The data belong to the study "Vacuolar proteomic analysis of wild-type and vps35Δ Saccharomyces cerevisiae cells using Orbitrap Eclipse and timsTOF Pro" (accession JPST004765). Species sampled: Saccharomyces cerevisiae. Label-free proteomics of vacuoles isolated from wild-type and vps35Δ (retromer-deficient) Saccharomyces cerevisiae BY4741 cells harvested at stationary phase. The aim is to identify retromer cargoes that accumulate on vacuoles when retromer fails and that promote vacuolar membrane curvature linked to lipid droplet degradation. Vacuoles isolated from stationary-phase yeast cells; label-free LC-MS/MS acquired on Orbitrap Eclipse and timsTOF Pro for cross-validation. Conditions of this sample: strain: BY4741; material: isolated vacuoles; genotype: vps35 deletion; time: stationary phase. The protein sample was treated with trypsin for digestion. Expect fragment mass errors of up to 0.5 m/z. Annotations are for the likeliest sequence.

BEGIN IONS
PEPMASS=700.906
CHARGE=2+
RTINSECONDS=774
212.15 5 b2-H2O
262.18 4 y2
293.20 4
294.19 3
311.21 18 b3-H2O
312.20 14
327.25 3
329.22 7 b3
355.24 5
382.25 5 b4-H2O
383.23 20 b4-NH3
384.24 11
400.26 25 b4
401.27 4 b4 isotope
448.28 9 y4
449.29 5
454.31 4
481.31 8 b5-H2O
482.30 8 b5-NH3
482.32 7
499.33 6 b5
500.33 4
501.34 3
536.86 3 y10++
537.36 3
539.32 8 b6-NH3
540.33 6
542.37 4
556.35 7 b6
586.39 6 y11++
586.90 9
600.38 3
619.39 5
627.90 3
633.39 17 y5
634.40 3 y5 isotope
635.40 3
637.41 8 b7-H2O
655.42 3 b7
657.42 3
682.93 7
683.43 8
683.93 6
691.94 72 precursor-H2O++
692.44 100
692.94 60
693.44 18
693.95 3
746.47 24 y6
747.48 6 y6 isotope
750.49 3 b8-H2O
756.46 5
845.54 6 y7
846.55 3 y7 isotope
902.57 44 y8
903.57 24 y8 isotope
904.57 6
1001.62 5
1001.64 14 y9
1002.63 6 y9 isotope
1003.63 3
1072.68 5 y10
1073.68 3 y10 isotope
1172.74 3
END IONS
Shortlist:
1. QTVAVGVIK[+57.0215]SVDK | 90%
Mods: carbamidomethylation on K9; Calculated mass: 1399.8035 Da; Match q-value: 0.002; Protein's organism: Saccharomyces cerevisiae; Residues the ladder does not order: Q1-T2, S10-V11, D12-K13